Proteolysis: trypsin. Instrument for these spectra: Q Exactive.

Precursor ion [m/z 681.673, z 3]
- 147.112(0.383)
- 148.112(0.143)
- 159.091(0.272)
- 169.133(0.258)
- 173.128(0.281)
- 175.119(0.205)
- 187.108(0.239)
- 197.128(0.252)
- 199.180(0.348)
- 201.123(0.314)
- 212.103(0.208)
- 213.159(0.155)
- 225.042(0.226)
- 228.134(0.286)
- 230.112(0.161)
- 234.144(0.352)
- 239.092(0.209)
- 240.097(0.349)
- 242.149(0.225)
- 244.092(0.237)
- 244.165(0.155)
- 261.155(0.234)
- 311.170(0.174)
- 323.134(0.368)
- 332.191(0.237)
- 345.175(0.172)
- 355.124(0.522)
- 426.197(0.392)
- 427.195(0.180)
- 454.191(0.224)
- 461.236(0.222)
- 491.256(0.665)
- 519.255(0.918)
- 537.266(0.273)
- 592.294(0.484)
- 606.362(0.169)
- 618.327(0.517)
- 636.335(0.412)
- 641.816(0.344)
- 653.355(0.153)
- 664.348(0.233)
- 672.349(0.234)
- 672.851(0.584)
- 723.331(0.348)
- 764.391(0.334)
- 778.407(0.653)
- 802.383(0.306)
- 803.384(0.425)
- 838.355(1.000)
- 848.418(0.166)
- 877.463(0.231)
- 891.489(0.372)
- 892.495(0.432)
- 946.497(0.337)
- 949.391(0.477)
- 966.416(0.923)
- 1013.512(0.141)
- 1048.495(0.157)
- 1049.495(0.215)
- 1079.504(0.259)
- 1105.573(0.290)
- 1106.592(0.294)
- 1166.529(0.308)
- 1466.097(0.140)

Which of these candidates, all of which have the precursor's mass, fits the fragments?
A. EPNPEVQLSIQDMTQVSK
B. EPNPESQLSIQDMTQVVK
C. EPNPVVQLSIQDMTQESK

Option: C; peptide: EPNPVVQLSIQDMTQESK. For the b and y ions, the match counts are 2 for A, 2 for B and 12 for C.

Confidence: 99%
Peaks accounted for: 838.355 y7+, 966.416 y8+, 519.255 b5-H2O+, 618.327 b6-H2O+, 592.294 y5+, 949.391 y8-NH3+, 636.335 b6+, 147.112 y1+, 323.134 b3-H2O+, 234.144 y2+, 723.331 y6+, 946.497 b9-H2O+, 764.391 b7+, 1166.529 y10+, 537.266 b5+, 1079.504 y9+, 877.463 b8+, 311.170 internal NPV, 345.175 y3-H2O+